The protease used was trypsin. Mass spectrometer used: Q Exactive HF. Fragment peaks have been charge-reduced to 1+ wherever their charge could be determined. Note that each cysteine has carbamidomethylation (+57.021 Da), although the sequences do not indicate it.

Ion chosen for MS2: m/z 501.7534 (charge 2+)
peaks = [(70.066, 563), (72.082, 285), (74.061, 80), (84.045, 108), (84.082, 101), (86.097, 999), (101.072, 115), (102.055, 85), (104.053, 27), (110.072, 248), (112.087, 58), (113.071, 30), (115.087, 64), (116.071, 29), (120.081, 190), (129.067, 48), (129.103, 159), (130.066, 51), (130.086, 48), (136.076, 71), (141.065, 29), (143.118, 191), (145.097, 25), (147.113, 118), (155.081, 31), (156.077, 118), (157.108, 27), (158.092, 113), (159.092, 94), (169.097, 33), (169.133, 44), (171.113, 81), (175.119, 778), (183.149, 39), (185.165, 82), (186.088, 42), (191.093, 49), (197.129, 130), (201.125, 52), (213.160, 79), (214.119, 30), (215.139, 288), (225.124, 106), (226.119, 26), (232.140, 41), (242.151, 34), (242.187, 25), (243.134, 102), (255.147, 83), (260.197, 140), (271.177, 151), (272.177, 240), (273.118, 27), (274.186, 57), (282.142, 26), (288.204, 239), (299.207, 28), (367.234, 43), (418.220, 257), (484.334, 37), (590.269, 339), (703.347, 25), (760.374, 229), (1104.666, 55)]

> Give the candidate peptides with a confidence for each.
ELGIGDWGR (99%)

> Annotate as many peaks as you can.
imm(E-H2O) (84.05), imm(L/I) (86.10), a1 (102.06), imm(R-NH3) (112.09), int. LG-CO (143.12), y1-H2O (157.11), y1-NH3 (158.09), imm(W) (159.09), int. LG (171.11), y1 (175.12), a2 (215.14), b2-H2O (225.12), y2 (232.14), b2 (243.13), b3-H2O (282.14), y3 (418.22), y5 (590.27), y6 (703.35), y7 (760.37)

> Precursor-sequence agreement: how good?
Calculated m/z 501.7538 implies an error of -0.8 ppm.

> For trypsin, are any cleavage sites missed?
Missed sites: 0.

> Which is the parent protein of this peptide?
Arsenate reductase (arsC2, A0ABY3Z7S6), residues 65 to 73.

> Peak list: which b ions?
b2.